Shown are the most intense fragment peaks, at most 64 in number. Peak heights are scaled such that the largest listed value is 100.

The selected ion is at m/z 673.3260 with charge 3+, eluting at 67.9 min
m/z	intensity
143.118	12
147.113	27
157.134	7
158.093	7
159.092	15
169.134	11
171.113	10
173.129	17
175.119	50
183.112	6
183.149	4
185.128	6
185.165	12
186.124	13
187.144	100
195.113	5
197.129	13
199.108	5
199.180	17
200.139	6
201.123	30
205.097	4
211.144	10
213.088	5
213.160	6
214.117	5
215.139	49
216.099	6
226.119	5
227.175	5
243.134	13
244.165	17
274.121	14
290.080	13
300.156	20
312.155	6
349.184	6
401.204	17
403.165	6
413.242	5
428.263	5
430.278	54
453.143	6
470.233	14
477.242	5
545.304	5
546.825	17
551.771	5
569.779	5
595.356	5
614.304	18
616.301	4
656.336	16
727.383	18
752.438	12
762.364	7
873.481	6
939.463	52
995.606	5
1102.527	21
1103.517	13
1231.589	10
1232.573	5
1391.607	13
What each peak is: 175.119 y1 +R, 349.184 y3 +SS, 477.242 y4 +Q, 614.304 y5 +H, 727.383 y6 +I, 939.463 y8 +PD, 470.233 y8²⁺, 1102.527 y9 +Y, 551.771 y9²⁺, 1231.589 y10 +E, 616.301 y10²⁺, 1391.607 y11 +C(cam), 215.139 b2 +TL, 401.204 b4 +AD, 158.093 y1-NH3, 197.129 b2-H2O, 762.364 b13-H2O²⁺, 187.144 a2, 157.134 internal LA-CO, 185.128 internal LA, 199.180 internal II-CO, 213.088 internal PD, 216.099 internal QS, 227.175 internal II, 274.121 internal IC(cam), 290.080 internal C(cam)E, 300.156 internal LAD, 403.165 internal IC(cam)E, 413.242 internal LADI, 453.143 internal C(cam)EY
Sequences that fit: {"TLADIIC(cam)EYPDIHQSSR": 0.99}
Modified residues: carbamidomethylation on C7 | Monoisotopic mass: 2016.9575 Da | Precursor error: -0.7 ppm | Explained intensity: 57% | Species: Homo sapiens | Order not shown by the fragments: T1-L2, A3-D4, P10-D11

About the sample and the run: The analysed material came from Homo sapiens. Enzymatic digestion was performed using trypsin. How were the spectra acquired? On Q Exactive, using HCD.